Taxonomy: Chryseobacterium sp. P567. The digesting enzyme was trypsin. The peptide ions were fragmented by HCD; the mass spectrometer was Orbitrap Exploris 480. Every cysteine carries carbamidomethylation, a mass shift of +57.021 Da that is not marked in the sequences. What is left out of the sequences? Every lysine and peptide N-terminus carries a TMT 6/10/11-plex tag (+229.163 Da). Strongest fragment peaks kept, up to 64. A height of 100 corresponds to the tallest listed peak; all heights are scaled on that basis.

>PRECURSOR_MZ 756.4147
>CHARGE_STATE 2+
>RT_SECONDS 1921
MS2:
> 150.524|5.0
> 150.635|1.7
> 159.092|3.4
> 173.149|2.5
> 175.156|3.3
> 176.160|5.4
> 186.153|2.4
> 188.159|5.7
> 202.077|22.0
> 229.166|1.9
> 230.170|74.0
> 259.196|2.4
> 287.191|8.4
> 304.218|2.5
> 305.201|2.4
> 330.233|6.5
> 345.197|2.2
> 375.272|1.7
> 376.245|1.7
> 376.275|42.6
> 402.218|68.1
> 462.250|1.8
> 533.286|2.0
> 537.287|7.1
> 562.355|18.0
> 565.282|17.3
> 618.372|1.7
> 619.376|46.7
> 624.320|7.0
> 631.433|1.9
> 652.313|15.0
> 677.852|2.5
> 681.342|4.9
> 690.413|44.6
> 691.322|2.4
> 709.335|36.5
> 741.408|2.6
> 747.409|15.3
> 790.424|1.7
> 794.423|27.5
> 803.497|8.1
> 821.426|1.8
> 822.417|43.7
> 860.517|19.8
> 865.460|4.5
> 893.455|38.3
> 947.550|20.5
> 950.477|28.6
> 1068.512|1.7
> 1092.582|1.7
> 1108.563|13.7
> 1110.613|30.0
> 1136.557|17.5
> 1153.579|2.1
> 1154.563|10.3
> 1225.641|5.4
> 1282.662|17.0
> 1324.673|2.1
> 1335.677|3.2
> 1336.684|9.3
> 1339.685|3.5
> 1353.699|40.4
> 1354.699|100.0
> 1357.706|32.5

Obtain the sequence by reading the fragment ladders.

The precursor at m/z 756.4147, charge 2+, has a neutral mass of 1510.815 Da.

y series, read from the C-terminus, starting from water plus a proton (19.018):
y1 376.275: +357.257 = K(+229.16)
y2 562.355: +186.080 = W
y3 619.376: +57.021 = G
y4 690.413: +71.037 = A
y5 803.497: +113.084 = L/I
y6 860.517: +57.020 = G
y7 947.550: +87.033 = S
y8 1110.613: +163.063 = Y
y9 1225.641: +115.028 = D
Intact peptide (MH+) less the final y ion: 286.18 = G with the terminal +229.16

Reading the b ions from the N-terminus, with a proton (1.007) as the start:
b1 287.191: +286.184 = G with the terminal +229.16
b2 402.218: +115.027 = D
b3 565.282: +163.064 = Y
b4 652.313: +87.031 = S
b5 709.335: +57.022 = G
b6 822.417: +113.082 = L/I
b7 893.455: +71.038 = A
b8 950.477: +57.022 = G
b9 1136.557: +186.080 = W
Taking water and the last b ion from MH+ leaves 357.25 = K(+229.16)

The peptide matched here is GDYSGIAGWK; its mass is calculated as 1510.819 Da. The ladders do not distinguish L from I.

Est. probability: 0.99
Fragment ions:
m/z 159.09: immonium W
m/z 230.17: intact tag
m/z 259.20: a1
m/z 287.19: b1
m/z 376.28: y1
m/z 402.22: b2
m/z 537.29: a3
m/z 562.36: y2
m/z 565.28: b3
m/z 619.38: y3
m/z 624.32: a4
m/z 652.31: b4
m/z 681.34: a5
m/z 690.41: y4
m/z 691.32: b5-H2O
m/z 709.34: b5
m/z 747.41: precursor-H2O²⁺
m/z 794.42: a6
m/z 803.50: y5
m/z 822.42: b6
m/z 860.52: y6
m/z 865.46: a7
m/z 893.46: b7
m/z 947.55: y7
m/z 950.48: b8
m/z 1108.56: a9
m/z 1110.61: y8
m/z 1136.56: b9
m/z 1225.64: y9